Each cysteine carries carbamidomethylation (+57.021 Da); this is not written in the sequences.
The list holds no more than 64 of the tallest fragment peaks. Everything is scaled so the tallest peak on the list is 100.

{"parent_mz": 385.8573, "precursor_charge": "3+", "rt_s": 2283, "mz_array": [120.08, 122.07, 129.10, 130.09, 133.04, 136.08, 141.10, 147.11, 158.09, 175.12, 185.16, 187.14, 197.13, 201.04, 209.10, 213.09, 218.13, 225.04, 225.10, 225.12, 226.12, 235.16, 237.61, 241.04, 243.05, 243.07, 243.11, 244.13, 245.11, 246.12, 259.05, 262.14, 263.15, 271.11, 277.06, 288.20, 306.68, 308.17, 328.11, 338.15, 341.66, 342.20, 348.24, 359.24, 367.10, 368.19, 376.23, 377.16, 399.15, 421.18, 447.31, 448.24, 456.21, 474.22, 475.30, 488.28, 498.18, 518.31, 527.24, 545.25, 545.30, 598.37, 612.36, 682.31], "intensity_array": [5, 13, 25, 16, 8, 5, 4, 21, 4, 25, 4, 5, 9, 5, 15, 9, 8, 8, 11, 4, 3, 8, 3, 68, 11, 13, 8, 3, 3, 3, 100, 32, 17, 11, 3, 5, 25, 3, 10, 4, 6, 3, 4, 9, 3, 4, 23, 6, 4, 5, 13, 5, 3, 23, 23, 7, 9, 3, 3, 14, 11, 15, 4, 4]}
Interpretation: AHECLGEALR
Confidence: 0.90
Other candidates: none
Modified residues: only the fixed ones
Chemical formula: C47H78N16O16S
Calculated monoisotopic mass: 1154.5502 Da
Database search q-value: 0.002
Protein match: Rho GTPase-activating protein 45 (ARHGAP45, Q92619)
Measured neutral mass: 1154.550 Da
Stretches of unproven order: A1-H2
Marked peaks: y1 = 175.12, b2 = 209.10, y5 = 545.30, b4 = 498.18, y3 = 359.24, y4 = 488.28, y2 = 288.20, b3 = 338.15, y1-NH3 = 158.09

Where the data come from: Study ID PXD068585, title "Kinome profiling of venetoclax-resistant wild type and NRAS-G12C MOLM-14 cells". The sample was obtained from Homo sapiens. Sample conditions: strain: MOLM-14; material: cells; genotype: NRAS G12C; extract: multiplexed kinase inhibitor bead enrichment. Digest: trypsin. Spectra from Q Exactive HF, fragmentation method HCD.